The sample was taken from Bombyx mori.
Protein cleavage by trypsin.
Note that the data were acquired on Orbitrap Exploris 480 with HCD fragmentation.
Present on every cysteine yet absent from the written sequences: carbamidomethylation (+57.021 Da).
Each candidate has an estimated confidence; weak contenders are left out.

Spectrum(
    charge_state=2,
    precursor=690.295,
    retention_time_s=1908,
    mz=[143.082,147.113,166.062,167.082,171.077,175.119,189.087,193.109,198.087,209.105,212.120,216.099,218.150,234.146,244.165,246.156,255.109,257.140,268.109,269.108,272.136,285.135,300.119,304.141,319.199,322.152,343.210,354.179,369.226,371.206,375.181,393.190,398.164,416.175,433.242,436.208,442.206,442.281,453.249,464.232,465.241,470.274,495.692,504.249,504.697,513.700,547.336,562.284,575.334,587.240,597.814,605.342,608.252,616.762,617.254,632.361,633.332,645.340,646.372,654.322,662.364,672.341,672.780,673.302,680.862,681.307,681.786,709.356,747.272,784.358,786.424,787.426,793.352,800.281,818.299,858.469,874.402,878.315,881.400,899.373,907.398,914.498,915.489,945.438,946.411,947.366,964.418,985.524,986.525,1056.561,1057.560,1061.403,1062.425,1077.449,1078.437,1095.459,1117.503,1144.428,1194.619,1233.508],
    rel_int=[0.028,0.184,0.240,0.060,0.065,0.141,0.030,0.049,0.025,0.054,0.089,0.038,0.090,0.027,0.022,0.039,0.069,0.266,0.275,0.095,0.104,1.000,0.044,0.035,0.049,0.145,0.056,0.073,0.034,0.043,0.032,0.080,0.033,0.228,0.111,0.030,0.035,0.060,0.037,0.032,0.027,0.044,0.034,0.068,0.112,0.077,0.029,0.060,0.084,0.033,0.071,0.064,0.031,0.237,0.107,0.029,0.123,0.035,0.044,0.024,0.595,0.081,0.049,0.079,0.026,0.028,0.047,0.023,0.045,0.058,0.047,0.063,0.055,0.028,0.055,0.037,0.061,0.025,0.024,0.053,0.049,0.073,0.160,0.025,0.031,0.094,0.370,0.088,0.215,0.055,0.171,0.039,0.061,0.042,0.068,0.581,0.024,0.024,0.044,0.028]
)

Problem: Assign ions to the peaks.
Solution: 147.113 = y1 +K; 218.150 = y2 +A; 319.199 = y3 +T; 433.242 = y4 +N; 562.284 = y5 +E; 793.352 = y7 +CA; 907.398 = y8 +N; 964.418 = y9 +G; 1095.459 = y10 +M; 616.762 = y11^2+ +H; 285.135 = b2 +FH; 416.175 = b3 +M; 587.240 = b5 +GN; 747.272 = b6 +C; 1061.403 = b9 +AEN; 946.411 = y9-H2O; 1077.449 = y10-H2O; 1078.437 = y10-NH3; 608.252 = y11-NH3^2+; 398.164 = b3-H2O; 1144.428 = b10-H2O; 257.140 = a2; 681.786 = p-NH3^2+; 198.087 = NT-H2O internal; 216.099 = NT internal; 269.108 = HM internal

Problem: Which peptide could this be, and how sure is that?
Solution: {"FHMGNCAENTAK": "99%"}